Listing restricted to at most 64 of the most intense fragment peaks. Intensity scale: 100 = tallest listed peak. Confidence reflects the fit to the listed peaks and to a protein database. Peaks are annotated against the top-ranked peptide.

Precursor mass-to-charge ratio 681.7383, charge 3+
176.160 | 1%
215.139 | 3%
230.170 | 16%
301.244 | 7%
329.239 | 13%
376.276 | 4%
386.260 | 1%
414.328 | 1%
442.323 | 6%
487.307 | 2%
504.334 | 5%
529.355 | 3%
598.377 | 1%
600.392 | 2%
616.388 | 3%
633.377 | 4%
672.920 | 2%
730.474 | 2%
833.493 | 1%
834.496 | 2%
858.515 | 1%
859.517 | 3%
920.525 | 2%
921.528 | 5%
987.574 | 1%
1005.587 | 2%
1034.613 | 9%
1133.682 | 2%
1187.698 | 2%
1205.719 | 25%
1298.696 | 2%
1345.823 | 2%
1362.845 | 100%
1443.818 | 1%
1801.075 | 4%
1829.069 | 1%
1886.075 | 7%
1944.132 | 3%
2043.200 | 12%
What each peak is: {"215.139": "y(2)", "1443.818": "y(11)", "386.260": "b(2)", "487.307": "b(3)", "600.392": "b(4)", "1829.069": "b(13)", "1801.075": "a(13)", "2043.200": "precursor", "230.170": "intact tag"}
Suggested sequence: [TMT6plex]-GVTIPYRPK[TMT6plex]PSSSPV
How sure: 80%
Other candidates: something unlisted 20%

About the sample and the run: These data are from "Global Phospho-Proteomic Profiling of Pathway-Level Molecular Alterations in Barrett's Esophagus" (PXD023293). This sample is of Homo sapiens origin. The sample: material: esophageal biopsy; multiplexed: Barrett's esophagus, paired adjacent normal and non-Barrett's control biopsies. The peptides result from digestion with trypsin. Acquisition was done on Q Exactive HF-X. Fragment peaks have been charge-reduced to 1+ wherever their charge could be determined.